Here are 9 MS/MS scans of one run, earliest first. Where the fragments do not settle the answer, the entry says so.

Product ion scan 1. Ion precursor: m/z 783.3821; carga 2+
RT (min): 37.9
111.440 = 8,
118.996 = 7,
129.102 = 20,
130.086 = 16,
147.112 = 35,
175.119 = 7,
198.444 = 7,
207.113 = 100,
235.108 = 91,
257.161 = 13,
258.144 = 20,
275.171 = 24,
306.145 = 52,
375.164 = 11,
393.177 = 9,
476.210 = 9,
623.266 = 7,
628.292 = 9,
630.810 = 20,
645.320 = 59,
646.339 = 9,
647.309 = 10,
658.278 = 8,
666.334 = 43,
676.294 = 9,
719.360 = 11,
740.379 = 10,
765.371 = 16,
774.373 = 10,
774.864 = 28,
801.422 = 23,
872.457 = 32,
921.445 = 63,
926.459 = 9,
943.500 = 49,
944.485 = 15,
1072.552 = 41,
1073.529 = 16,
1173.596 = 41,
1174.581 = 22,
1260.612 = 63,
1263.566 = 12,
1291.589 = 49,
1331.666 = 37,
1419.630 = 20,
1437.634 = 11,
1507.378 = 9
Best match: SFASTEAARPSGEQK
Confidence: 99%
Precursor error: +1.0 ppm
Matched peaks: 129.102 y1-18 | 130.086 y1-17 | 147.112 y1 | 207.113 a2 | 235.108 b2 | 257.161 y2-18 | 258.144 y2-17 | 275.171 y2 | 306.145 b3 | 375.164 b4-18 | 393.177 b4 | 476.210 b5-18 | 623.266 b6 | 628.292 y6-17 | 630.810 y12^2 | 645.320 y6 | 666.334 y13^2 | 676.294 b7-18 | 774.373 precursor-18^2 | 774.864 precursor-17^2 | 801.422 y7 | 872.457 y8 | 921.445 b9 | 926.459 y9-17 | 943.500 y9 | 1072.552 y10 | 1173.596 y11 | 1260.612 y12 | 1291.589 b13 | 1331.666 y13 | 1419.630 b14

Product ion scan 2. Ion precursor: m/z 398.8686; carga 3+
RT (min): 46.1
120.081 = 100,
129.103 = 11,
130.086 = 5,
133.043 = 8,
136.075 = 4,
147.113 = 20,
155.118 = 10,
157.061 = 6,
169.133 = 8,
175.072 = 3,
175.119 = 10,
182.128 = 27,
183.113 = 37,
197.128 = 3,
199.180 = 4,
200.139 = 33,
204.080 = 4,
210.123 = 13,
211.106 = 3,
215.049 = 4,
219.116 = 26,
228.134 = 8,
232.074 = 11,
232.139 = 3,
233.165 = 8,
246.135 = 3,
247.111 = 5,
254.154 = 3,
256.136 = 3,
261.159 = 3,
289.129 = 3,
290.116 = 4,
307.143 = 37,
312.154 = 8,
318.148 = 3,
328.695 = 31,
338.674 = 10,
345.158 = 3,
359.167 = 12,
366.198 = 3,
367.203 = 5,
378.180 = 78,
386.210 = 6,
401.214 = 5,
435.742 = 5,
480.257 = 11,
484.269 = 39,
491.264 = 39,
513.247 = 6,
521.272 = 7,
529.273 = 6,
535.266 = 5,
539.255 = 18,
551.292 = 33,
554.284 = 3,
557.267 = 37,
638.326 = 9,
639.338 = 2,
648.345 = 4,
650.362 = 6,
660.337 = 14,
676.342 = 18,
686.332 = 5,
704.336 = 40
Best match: SDRPTFIAC[Carbamidomethyl]K
Confidence: 99%
Precursor error: -1.9 ppm
Matched peaks: 120.081 immonium F | 129.103 y1-18 | 130.086 y1-17 | 133.043 immonium C(cam) | 147.113 y1 | 175.072 a2 | 204.080 internal AC[Carbamidomethyl]-28 | 232.074 internal AC[Carbamidomethyl] | 233.165 internal FI-28 | 246.135 y4^2 | 261.159 internal FI | 290.116 y2-17 | 307.143 y2 | 345.158 internal IAC[Carbamidomethyl] | 359.167 b3 | 378.180 y3 | 491.264 y4 | 529.273 a5 | 539.255 b5-18 | 554.284 y9^2 | 557.267 b5 | 638.326 y5 | 676.342 a6 | 704.336 b6
Further peaks fit a co-eluting peptide: M[Oxidation]VATFGR (2+, m/z 399.20): 175.119 y1 | 232.139 y2 | 247.111 b2 | 318.148 b3 | 480.257 y4 | 551.292 y5 | 650.362 y6

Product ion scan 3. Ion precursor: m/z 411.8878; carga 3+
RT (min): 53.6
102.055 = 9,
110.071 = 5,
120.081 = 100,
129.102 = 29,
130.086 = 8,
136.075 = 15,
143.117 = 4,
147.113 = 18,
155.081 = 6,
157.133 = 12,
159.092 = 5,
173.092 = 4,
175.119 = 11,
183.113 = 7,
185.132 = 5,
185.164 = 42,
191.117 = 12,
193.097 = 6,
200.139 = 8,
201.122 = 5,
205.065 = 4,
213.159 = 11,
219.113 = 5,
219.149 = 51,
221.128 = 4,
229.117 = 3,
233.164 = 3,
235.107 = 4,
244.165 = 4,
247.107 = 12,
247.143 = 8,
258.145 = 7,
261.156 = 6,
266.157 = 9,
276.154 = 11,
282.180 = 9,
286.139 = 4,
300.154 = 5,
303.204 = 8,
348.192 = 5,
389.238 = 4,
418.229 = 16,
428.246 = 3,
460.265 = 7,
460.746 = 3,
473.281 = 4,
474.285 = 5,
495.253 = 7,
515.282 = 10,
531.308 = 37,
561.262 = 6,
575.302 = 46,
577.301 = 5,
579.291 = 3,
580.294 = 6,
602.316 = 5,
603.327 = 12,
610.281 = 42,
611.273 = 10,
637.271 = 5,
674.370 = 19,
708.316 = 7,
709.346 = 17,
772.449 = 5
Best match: NLDEGLGM[Oxidation]IKK
Confidence: 60%
Not ruled out: something else, 40%
Matched peaks: 102.055 immonium E | 129.102 y1-18 | 130.086 y1-17 | 147.113 y1 | 200.139 a2 | 495.253 y9-17^2

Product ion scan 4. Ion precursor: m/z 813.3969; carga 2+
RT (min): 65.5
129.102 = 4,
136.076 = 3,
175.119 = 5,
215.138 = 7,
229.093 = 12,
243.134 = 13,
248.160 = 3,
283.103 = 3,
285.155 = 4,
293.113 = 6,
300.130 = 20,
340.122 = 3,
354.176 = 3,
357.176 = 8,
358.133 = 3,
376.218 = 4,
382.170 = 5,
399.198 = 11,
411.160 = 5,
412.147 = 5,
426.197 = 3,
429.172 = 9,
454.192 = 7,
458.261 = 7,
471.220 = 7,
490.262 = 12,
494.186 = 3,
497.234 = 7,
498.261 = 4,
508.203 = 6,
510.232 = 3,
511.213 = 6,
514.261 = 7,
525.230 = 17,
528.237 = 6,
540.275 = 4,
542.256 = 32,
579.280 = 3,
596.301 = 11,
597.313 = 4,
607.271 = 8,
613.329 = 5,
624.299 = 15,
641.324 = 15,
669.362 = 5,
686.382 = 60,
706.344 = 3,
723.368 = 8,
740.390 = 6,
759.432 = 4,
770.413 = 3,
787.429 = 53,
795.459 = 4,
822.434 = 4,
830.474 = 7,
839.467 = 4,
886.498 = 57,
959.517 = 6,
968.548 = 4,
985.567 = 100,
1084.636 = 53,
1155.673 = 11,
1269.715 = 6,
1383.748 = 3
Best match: YEMDKEAGTLVVDR
Confidence: 90%
Precursor error: +1.6 ppm
Matched peaks: 136.076 immonium Y | 175.119 y1 | 293.113 b2 | 759.432 y7 | 830.474 y8 | 959.517 y9
Further peaks fit a co-eluting peptide: LENNAVVVTPVNQTK (2+, m/z 813.44): 243.134 b2 | 248.160 y2 | 357.176 b3 | 376.218 y3 | 471.220 b4 | 490.262 y4 | 542.256 b5 | 641.324 b6 | 686.382 y6 | 740.390 b7 | 787.429 y7 | 886.498 y8 | 985.567 y9 | 1084.636 y10 | 1155.673 y11 | 1269.715 y12 | 1383.748 y13

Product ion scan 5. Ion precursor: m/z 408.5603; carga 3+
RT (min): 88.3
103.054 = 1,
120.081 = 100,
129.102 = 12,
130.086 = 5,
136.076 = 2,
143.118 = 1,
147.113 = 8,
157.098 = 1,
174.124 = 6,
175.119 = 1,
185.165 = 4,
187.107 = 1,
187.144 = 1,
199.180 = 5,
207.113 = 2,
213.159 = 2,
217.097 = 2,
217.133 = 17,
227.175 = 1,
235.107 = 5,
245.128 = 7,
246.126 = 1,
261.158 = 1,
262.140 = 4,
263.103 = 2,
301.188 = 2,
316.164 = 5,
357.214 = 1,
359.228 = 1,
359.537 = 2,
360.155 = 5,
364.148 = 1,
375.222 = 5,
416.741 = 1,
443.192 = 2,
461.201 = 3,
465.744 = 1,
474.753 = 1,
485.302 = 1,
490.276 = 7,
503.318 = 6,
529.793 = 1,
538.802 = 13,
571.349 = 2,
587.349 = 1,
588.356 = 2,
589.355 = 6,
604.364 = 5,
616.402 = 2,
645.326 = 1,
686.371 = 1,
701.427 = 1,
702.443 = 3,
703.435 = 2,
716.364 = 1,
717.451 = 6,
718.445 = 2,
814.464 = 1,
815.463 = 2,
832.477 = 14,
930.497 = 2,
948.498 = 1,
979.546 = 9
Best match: FPFDTIKLDK
Confidence: 80%
Not ruled out: FPFDTIKIDK, 20%
Matched peaks (best match): 120.081 immonium F | 129.102 y1-18 | 130.086 y1-17 | 147.113 y1 | 217.133 a2 | 235.107 internal FD-28 | 245.128 b2 | 262.140 y2 | 263.103 internal FD | 357.214 y3-18 | 359.228 y6^2 | 359.537 y9^3 | 360.155 internal PFD | 364.148 internal FDT | 375.222 y3 | 416.741 y7^2 | 461.201 internal PFDT | 490.276 y8^2 | 503.318 y4 | 529.793 y9-18^2 | 538.802 y9^2 | 616.402 y5 | 717.451 y6 | 814.464 y7-18 | 832.477 y7 | 979.546 y8

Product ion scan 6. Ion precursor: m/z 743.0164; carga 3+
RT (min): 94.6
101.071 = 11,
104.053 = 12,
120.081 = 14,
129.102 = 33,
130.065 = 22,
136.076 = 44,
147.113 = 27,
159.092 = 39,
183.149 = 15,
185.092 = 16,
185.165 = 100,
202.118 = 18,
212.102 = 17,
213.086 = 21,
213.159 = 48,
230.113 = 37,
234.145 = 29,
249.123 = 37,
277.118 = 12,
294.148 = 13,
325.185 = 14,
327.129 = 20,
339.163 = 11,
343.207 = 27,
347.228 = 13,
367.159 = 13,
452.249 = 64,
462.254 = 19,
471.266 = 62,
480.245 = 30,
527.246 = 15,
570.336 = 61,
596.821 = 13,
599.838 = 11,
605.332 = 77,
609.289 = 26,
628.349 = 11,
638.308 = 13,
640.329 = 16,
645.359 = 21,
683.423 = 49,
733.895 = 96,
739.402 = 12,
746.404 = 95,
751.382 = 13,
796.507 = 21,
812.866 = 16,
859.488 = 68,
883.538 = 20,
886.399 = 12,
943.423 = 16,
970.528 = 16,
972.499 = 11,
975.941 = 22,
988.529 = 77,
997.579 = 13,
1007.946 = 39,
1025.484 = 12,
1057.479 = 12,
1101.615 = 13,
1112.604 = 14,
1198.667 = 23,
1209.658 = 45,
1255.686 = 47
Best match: IVENFMESGNRPEWMIM[Oxidation]K
Confidence: 80%
Not ruled out: something else, 20%
Matched peaks: 104.053 immonium M | 120.081 immonium F | 129.102 y1-18 | 147.113 y1 | 159.092 immonium W | 185.165 a2 | 213.159 b2 | 277.118 y2-17 | 294.148 y2 | 812.866 y13^2 | 886.399 y14^2 | 943.423 y15^2 | 975.941 y16-64^2 | 1007.946 y16^2 | 1025.484 y17-64^2 | 1057.479 y17^2
Further peaks fit a co-eluting peptide: QTGPIEIGNIDLSK (2+, m/z 742.90): 230.113 b2 | 234.145 y2 | 347.228 y3 | 462.254 y4 | 739.402 b7 | 746.404 y7 | 859.488 y8 | 988.529 y9 | 1101.615 y10 | 1198.667 y11 | 1255.686 y12

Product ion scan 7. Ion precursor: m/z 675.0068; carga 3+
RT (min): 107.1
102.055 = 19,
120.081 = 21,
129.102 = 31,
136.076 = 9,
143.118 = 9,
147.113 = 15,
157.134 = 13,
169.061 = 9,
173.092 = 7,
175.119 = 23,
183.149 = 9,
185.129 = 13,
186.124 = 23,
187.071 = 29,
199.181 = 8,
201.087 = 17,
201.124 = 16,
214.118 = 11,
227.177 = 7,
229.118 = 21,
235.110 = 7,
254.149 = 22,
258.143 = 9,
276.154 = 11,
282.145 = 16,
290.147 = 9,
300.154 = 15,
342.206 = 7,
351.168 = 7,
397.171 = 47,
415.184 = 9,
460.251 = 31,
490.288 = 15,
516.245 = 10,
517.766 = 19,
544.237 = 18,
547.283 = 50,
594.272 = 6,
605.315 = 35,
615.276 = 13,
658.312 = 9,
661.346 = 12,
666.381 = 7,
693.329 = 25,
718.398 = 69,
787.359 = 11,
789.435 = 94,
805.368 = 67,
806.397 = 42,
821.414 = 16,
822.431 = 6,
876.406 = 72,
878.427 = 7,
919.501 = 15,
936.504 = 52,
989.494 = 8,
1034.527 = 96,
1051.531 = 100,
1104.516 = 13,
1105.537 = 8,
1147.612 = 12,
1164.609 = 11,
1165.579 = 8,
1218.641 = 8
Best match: NVGDHAVLLDIAEESGLDR
Confidence: 99%
Precursor error: -1.6 ppm; Protein: Dsb family thioredoxin protein (RL2388, Q1MGP1); Organism: Rhizobium johnstonii
Matched peaks: 102.055 immonium E | 175.119 y1 | 186.124 a2 | 214.118 b2 | 258.143 internal SGL | 290.147 y2 | 460.251 y4 | 517.766 b10^2 | 547.283 y5 | 658.312 y6-18 | 693.329 b7 | 787.359 y7-18 | 805.368 y7 | 876.406 y8 | 919.501 b9 | 989.494 y9 | 1034.527 b10 | 1104.516 y10 | 1147.612 b11 | 1218.641 b12
Further peaks fit a co-eluting peptide: EGIDFALDTIEK (2+, m/z 675.84): 147.113 y1 | 187.071 b2 | 276.154 y2 | 300.154 b3 | 415.184 b4 | 490.288 y4 | 605.315 y5 | 718.398 y6 | 789.435 y7 | 936.504 y8 | 1051.531 y9 | 1164.609 y10

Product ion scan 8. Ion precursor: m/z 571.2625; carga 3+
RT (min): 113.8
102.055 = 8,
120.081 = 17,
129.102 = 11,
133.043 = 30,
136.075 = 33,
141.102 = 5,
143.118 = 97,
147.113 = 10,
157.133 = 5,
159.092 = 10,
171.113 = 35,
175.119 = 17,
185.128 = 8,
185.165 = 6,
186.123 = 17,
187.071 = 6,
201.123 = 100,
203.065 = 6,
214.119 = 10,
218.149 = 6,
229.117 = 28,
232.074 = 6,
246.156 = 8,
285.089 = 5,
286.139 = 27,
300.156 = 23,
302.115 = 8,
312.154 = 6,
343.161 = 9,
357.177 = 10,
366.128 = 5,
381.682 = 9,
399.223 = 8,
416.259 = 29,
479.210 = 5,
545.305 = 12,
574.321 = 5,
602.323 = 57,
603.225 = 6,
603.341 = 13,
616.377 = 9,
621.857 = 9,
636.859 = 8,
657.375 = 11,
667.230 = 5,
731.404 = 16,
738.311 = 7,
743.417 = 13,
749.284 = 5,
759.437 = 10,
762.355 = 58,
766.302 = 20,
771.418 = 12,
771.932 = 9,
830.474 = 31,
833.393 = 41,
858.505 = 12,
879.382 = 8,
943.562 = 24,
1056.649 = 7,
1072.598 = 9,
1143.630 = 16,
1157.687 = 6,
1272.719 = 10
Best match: WDVSDYLAC[Carbamidomethyl]GEGIAR
Confidence: 99%
Precursor error: -0.9 ppm
Matched peaks: 102.055 immonium E | 133.043 immonium C(cam) | 136.075 immonium Y | 159.092 immonium W | 175.119 y1 | 246.156 y2 | 300.156 internal EGI | 302.115 b2 | 357.177 internal GEGI | 366.128 internal SDY | 381.682 y7^2 | 416.259 y4 | 479.210 internal SDYL | 545.305 y5 | 602.323 y6 | 738.311 a6 | 762.355 y7 | 766.302 b6 | 833.393 y8 | 879.382 b7
Further peaks fit a co-eluting peptide: DINVDTLIVDEALKR (3+, m/z 571.98): 229.117 b2 | 343.161 b3 | 616.377 y5 | 731.404 y6 | 830.474 y7 | 943.562 y8 | 1157.687 y10 | 1272.719 y11

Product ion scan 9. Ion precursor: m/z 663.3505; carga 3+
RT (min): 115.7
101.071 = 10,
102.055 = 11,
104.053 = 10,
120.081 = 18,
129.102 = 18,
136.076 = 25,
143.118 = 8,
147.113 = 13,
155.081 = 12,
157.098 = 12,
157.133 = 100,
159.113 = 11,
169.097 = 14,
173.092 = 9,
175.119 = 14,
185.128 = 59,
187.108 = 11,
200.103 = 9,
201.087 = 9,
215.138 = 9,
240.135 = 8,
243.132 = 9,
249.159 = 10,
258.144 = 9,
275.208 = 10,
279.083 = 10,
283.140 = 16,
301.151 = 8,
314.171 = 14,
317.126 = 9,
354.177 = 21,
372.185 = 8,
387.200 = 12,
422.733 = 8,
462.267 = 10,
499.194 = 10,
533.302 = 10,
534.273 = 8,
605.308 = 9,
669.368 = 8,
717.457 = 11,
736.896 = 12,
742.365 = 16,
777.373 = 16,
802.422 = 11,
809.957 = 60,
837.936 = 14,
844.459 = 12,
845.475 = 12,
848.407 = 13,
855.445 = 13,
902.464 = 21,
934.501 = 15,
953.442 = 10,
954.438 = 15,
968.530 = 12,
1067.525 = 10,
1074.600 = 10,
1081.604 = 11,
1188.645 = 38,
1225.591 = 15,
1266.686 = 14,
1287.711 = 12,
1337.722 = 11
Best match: ALEAMNAVNDEIESLIKK
Confidence: 99%
Precursor error: +0.0 ppm
Matched peaks: 102.055 immonium E | 104.053 immonium M | 129.102 y1-18 | 147.113 y1 | 157.133 a2 | 185.128 b2 | 275.208 y2 | 314.171 b3 | 317.126 internal AMN | 717.457 y6 | 736.896 y13^2 | 802.422 y14^2 | 837.936 y15^2 | 902.464 y16^2 | 1074.600 y9 | 1188.645 y10 | 1287.711 y11
Further peaks fit a co-eluting peptide: GAATAPALAGQLLLHAFPDR (3+, m/z 664.03): 175.119 y1 | 200.103 b3 | 301.151 b4 | 372.185 b5 | 387.200 y3 | 605.308 y5 | 742.365 y6 | 855.445 y7 | 968.530 y8

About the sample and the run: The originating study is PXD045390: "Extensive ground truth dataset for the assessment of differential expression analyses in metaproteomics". A ground-truth metaproteomics dataset built to benchmark statistical methods for differential protein abundance. Six microbes were grown in biological quadruplicate under one or two conditions (temperature, light, medium, or closely related strains) and their peptides were mixed at defined ratios into three background matrices (mouse feces, sterile corn root, gnotobiotic mouse feces), giving 13 mixes of different complexity in quadruplicate; pure cultures were also measured. Protease used: trypsin. How were the spectra acquired? On Orbitrap Exploris 480, using HCD.